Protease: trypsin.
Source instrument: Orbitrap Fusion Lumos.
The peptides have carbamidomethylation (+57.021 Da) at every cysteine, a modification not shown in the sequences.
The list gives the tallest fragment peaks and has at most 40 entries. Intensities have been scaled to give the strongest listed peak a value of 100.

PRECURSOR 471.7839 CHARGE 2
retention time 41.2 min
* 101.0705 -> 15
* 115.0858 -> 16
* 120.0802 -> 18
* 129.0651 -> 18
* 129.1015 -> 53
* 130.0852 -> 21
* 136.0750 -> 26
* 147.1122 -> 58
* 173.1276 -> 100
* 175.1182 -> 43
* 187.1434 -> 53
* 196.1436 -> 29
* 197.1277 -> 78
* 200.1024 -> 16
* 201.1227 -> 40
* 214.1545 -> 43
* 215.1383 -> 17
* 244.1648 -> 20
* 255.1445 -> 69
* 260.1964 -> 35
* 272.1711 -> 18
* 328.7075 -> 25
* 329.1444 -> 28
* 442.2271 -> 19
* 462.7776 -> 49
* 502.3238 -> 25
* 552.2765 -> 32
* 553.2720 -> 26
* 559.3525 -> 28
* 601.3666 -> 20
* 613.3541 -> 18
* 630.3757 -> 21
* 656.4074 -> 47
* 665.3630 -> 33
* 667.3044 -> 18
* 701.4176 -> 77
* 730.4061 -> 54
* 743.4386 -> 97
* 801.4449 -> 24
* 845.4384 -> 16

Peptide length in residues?
Its length is 8 residues.

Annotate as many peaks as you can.
y1 +K at 147.11 | y2 +I at 260.20 | y4 +EI at 502.32 | y5 +Q at 630.38 | y6 +A at 701.42 | y1-H2O at 129.10 | y1-NH3 at 130.09 | y5-NH3 at 613.35 | b5-H2O at 552.28 | b6-H2O at 665.36 | a1 at 101.07 | a2 at 214.15 | p-H2O^2 at 462.78 | internal AQE at 329.14 | internal IAQE at 442.23

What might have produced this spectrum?
QIAQEIIK, 99%